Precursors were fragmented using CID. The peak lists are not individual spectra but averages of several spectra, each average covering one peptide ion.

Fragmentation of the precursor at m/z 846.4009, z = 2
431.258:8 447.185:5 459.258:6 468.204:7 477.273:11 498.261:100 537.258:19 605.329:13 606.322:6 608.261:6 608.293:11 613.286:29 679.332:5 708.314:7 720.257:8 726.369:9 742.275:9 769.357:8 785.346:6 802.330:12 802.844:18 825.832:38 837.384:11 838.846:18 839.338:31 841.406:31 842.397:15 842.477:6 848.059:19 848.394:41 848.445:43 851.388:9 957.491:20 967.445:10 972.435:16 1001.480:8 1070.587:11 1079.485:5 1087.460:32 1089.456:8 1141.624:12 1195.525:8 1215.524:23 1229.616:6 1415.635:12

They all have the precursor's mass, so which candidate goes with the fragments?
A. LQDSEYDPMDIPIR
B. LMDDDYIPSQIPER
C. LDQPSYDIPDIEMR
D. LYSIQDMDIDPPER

Candidate D. In terms of matched b and y ions, the counts are 0 for A, 0 for B, 0 for C and 14 for D.

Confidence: 0.99
Annotated peaks:
mz,ion
498.26,y4
1087.46,y9
841.41,y7
613.29,y5
1215.52,y10
972.44,y8
842.40,y7+i
605.33,b5
1415.64,y12
837.38,prec-H2O^2
477.27,b4
851.39,b7
726.37,y6
708.31,y12^2
459.26,b4-H2O
608.26,y10^2
606.32,b5+i
1079.49,b9